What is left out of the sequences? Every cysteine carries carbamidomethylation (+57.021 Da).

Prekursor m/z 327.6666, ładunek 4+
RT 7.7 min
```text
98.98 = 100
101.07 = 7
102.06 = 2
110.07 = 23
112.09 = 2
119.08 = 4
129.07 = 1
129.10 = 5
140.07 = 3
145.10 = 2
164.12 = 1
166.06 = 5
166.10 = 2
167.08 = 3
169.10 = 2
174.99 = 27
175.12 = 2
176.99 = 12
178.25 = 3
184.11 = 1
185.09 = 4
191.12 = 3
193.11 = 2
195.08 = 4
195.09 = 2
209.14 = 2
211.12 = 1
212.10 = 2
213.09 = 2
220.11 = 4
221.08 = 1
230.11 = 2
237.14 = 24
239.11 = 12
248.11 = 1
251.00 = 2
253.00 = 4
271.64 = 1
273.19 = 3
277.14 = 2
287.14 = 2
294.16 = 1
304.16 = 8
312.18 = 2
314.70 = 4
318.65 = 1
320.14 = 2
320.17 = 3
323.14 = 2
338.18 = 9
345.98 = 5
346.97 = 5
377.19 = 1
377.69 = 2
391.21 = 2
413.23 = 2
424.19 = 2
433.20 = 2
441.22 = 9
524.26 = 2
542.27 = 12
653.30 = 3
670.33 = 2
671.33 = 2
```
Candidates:
- VHTAQTQTHRE, probability 99%
Mods: none
Elemental formula: C53H86N20O19
Precursor mass error: -0.4 ppm
Matched intensity: 31%
Bonds covered: 6 of 10
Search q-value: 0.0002
Neutral mass: 1306.637 Da
Peaks accounted for:
b2: 237.14
imm(H): 110.07
y4: 542.27
b3: 338.18
y3: 441.22
y2: 304.16
imm(Q): 101.07
y5-NH3: 653.30
b3-H2O: 320.17
imm(E): 102.06
y2-NH3: 287.14
a2: 209.14
y3-NH3: 424.19
y5: 670.33
b4-H2O: 391.21
y4-H2O: 524.26
imm(R-NH3): 112.09
y4^2: 271.64
y6-H2O^2: 377.19

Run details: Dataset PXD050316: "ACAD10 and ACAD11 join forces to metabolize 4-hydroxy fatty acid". The sample material stems from Homo sapiens. Recorded for this sample: material: cell lysate affinity pull-down; extract: anti-HA pull-down. Cleavage enzyme: Glu-C. The instrument was Orbitrap Fusion Lumos, and the fragmentation method was HCD.